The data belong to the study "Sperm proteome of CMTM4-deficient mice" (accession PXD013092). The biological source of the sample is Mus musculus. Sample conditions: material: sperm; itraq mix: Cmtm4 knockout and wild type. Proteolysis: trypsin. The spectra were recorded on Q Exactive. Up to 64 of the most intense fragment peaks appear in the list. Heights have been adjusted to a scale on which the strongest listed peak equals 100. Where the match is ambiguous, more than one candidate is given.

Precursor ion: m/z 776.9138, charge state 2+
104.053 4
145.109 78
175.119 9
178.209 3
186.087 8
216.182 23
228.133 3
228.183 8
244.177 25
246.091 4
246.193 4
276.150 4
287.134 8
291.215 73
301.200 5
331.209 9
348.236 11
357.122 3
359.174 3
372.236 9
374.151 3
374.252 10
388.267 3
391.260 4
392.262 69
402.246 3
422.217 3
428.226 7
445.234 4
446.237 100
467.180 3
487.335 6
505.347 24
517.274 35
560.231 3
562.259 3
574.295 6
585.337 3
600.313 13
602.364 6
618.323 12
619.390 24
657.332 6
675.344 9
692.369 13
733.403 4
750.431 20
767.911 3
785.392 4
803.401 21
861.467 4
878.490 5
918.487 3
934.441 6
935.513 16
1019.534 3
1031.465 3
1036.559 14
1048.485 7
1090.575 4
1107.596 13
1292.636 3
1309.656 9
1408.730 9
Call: [iTRAQ4plex]-VSDATGQMNLTK[iTRAQ4plex] [99%]
PTMs: an iTRAQ 4-plex tag on the N-terminus and an iTRAQ 4-plex tag on K12 | Error: -2.6 ppm | Cleavages seen: 11 of 11 | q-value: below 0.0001 | Source protein: Macrophage-capping protein (Capg, P24452) | Location: 258-269 | Organism: Mus musculus | Order not shown by the fragments: none
What each peak is: imm M (104.05) | whole tag (145.11) | int(GQ) (186.09) | a1 (216.18) | int(NL) (228.13) | b1 (244.18) | int(MN) (246.09) | int(TGQ) (287.13) | y1 (291.22) | b2 (331.21) | int(MNL) (359.17) | int(QMN) (374.15) | y2-H2O (374.25) | y2 (392.26) | b3-H2O (428.23) | b3 (446.24) | y3-H2O (487.34) | y3 (505.35) | b4 (517.27) | b5-H2O (600.31) | y4-NH3 (602.36) | b5 (618.32) | y4 (619.39) | b6-H2O (657.33) | b6 (675.34) | y5-NH3 (733.40) | y5 (750.43) | parent-H2O^2+ (767.91) | b7-H2O (785.39) | b7 (803.40) | y6-NH3 (861.47) | y6 (878.49) | y7-NH3 (918.49) | b8 (934.44) | y7 (935.51) | y8-NH3 (1019.53) | b9-NH3 (1031.47) | y8 (1036.56) | b9 (1048.49) | y9-NH3 (1090.58) | y9 (1107.60) | y11-NH3 (1292.64) | y11 (1309.66)